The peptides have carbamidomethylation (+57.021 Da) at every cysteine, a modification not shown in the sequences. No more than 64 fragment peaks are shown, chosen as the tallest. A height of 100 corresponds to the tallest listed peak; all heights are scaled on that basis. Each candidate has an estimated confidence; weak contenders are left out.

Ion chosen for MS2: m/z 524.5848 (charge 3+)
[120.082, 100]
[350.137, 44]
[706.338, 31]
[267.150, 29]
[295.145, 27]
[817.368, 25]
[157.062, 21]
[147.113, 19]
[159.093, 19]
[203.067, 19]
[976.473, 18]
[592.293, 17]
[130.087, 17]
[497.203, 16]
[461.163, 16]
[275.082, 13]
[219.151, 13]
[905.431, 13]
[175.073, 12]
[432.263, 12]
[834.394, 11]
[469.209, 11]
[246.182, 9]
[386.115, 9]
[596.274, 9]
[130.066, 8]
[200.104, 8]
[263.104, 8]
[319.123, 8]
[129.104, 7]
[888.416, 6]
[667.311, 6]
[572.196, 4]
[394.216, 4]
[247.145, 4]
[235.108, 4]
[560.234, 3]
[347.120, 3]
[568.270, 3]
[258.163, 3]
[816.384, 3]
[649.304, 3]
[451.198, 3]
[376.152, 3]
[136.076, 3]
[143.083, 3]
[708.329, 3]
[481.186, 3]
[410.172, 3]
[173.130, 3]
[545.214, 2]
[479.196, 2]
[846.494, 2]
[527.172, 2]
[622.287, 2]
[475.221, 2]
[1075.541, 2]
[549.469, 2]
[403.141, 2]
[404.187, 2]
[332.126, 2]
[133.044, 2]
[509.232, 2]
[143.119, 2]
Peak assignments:
* 147.113 = y1 +K
* 246.182 = y2 +V
* 432.263 = y3 +W
* 592.293 = y4 +C
* 706.338 = y5 +N
* 834.394 = y6 +Q
* 905.431 = y7 +A
* 976.473 = y8 +A
* 1075.541 = y9 +V
* 203.067 = b2 +SD
* 350.137 = b3 +F
* 497.203 = b4 +F
* 596.274 = b5 +V
* 667.311 = b6 +A
* 129.104 = y1-H2O
* 130.087 = y1-NH3
* 817.368 = y6-NH3
* 888.416 = y7-NH3
* 332.126 = b3-H2O
* 479.196 = b4-H2O
* 649.304 = b6-H2O
* 175.073 = a2
* 469.209 = a4
* 143.083 = internal AA
* 200.104 = internal AQ
* 219.151 = internal FV-CO
* 235.108 = internal DF-CO
* 247.145 = internal FV
* 263.104 = internal DF
* 267.150 = internal FF-CO
* 275.082 = internal NC
* 295.145 = internal FF
* 319.123 = internal CW-CO
* 347.120 = internal CW
* 394.216 = internal FFV
* 403.141 = internal QNC
* 410.172 = internal DFF
* 461.163 = internal NCW
* 560.234 = internal NCWV
* 120.082 = imm(F)
* 133.044 = imm(C(cam))
* 159.093 = imm(W)
Candidate: SDFFVAAQNCWVK 99%
PTMs: only the fixed ones
Formula: C72H102N18O20S
Calculated monoisotopic mass: 1570.7238 Da
Error: +5.5 ppm
Share of listed intensity explained: 87%
Backbone bonds with an ion: 11 of 12
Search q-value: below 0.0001
Source protein: Triosephosphate isomerase, cytosolic (CTIMC, P48491)
Protein positions: 58-70
Order not fixed by the main ion series: S1-D2

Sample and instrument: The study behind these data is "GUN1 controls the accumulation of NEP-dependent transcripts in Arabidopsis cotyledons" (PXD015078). Source organism: Arabidopsis thaliana. Experimental condition: strain: Col-0; genotype: wild type; material: seedlings (cotyledons); treatment: lincomycin; time: 6 days after sowing; extract: soluble protein fraction. Digestion enzyme: trypsin. The experiment used Q Exactive as its mass spectrometer.